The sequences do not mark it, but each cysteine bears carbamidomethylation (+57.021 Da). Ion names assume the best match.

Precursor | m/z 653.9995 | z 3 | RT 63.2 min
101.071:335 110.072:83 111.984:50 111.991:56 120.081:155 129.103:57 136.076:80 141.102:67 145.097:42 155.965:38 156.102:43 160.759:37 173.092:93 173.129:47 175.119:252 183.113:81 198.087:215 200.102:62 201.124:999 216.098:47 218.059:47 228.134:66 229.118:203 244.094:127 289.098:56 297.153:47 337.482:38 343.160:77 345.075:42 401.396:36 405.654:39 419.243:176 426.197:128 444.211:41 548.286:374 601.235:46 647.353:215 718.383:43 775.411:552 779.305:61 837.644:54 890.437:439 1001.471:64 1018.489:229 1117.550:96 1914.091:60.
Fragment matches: {"y(1)+ +R": 175.119, "y(3)+ +ML": 419.243, "y(4)+ +E": 548.286, "y(5)+ +V": 647.353, "y(6)+ +A": 718.383, "y(7)+ +G": 775.411, "y(8)+ +D": 890.437, "y(9)+ +Q": 1018.489, "y(10)+ +V": 1117.550, "b(2)+ +DI": 229.118, "b(3)+ +N": 343.160, "b(4)+ +T": 444.211, "y(9)-NH3+": 1001.471, "b(4)-H2O+": 426.197, "a(2)+": 201.124, "internal TA-CO": 145.097, "internal TA": 173.092, "internal NT-H2O": 198.087, "internal AQ": 200.102, "internal NT": 216.098, "internal IN": 228.134, "internal QD": 244.094, "Imm-Q": 101.071}
Sequences that fit:
1) DINTVTAQVQDGAVEMLR (near certain)
Modified residues: none | Chemical formula: C81H138N24O30S | Theoretical neutral mass: 1958.9731 Da | Error: +1.8 ppm | Neutral mass: 1958.977 Da

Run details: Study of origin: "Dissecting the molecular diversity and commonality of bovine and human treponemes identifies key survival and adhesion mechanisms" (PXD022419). Sample details: organism: Treponema pedis; material: cell pellet. Digest: trypsin. Instrument used: Q Exactive.